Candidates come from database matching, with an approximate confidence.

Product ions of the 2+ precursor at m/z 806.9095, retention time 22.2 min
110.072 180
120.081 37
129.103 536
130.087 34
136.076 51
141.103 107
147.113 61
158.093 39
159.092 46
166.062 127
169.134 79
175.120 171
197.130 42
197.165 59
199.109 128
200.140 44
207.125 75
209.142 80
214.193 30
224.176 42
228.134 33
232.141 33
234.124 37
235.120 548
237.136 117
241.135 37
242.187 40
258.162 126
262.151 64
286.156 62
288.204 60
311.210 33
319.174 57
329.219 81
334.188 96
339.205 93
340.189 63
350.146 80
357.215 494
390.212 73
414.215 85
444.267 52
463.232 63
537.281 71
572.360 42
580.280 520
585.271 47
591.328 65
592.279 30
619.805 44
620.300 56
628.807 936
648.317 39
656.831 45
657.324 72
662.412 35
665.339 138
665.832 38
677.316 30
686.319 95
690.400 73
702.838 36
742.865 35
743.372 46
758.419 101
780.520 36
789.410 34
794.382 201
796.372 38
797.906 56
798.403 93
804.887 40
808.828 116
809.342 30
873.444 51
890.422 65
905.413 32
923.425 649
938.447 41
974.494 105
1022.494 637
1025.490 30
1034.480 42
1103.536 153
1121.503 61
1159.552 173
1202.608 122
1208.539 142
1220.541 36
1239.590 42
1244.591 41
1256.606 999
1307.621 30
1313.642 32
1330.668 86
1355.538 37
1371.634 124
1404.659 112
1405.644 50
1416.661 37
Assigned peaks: 175.120 = y1, 232.141 = y2, 319.174 = y3, 390.212 = y4, 537.281 = y5, 665.339 = y6, 794.382 = y7, 923.425 = y8, 1022.494 = y9, 1159.552 = y10, 580.280 = y10²⁺, 1256.606 = y11, 628.807 = y11²⁺, 1371.634 = y12, 686.319 = y12²⁺, 742.865 = y13²⁺, 242.187 = b2, 357.215 = b3, 591.328 = b5, 690.400 = b6, 158.093 = y1-NH3, 648.317 = y6-NH3, 905.413 = y8-H2O, 1239.590 = y11-NH3, 619.805 = y11-H2O²⁺, 620.300 = y11-NH3²⁺, 677.316 = y12-H2O²⁺, 224.176 = b2-H2O, 339.205 = b3-H2O, 340.189 = b3-NH3, 214.193 = a2, 329.219 = a3, 797.906 = p-H2O²⁺, 798.403 = p-NH3²⁺, 207.125 = int(PH-CO), 209.142 = int(HV-CO), 235.120 = int(PH), 237.136 = int(HV), 334.188 = int(PHV), 350.146 = int(DPH), 463.232 = int(IDPH), 592.279 = int(PHVEE), 110.072 = imm(H), 120.081 = imm(F), 743.372 = y13²⁺ 13C
First choice: KIDPHVEEQFASGR - 0.99
Calculated monoisotopic mass: 1611.8005 Da
Precursor neutral mass: 1611.804 Da
Stretches of unproven order: none

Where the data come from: Protease used: trypsin. The experiment used HCD for fragmentation.